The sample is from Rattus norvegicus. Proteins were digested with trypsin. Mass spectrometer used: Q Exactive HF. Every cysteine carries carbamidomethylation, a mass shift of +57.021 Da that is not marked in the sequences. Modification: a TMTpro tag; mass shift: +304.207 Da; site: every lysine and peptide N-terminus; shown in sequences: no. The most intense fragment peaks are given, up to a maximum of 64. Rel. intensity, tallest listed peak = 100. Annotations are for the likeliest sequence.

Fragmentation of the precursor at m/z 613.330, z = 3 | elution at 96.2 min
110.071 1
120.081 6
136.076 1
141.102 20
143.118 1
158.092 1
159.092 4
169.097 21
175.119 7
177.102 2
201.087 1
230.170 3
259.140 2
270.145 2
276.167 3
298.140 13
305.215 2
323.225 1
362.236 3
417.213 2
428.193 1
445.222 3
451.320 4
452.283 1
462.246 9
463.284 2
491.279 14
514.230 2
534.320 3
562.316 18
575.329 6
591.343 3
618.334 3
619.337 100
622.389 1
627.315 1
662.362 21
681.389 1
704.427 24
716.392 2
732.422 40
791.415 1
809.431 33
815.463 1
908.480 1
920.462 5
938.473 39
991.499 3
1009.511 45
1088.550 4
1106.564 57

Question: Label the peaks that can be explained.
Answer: 175.119 -> y1 +R, 276.167 -> y2 +T, 462.246 -> y3 +W, 575.329 -> y4 +I, 662.362 -> y5 +S, 809.431 -> y6 +F, 938.473 -> y7 +E, 1009.511 -> y8 +A, 1106.564 -> y9 +P, 362.236 -> b1 +G, 491.279 -> b2 +E, 562.316 -> b3 +A, 619.337 -> b4 +G, 732.422 -> b5 +I, 158.092 -> y1-NH3, 259.140 -> y2-NH3, 445.222 -> y3-NH3, 791.415 -> y6-H2O, 920.462 -> y7-H2O, 991.499 -> y8-H2O, 1088.550 -> y9-H2O, 463.284 -> a2, 534.320 -> a3, 591.343 -> a4, 704.427 -> a5, 141.102 -> PA-CO internal, 169.097 -> PA internal, 201.087 -> EA internal, 298.140 -> PAE internal, 120.081 -> immonium F, 159.092 -> immonium W, 305.215 -> intact tag

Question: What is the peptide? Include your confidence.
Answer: GEAGIPAEFSIWTR
Est. probability: 99%

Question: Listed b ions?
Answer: b1, b2, b3, b4 and b5.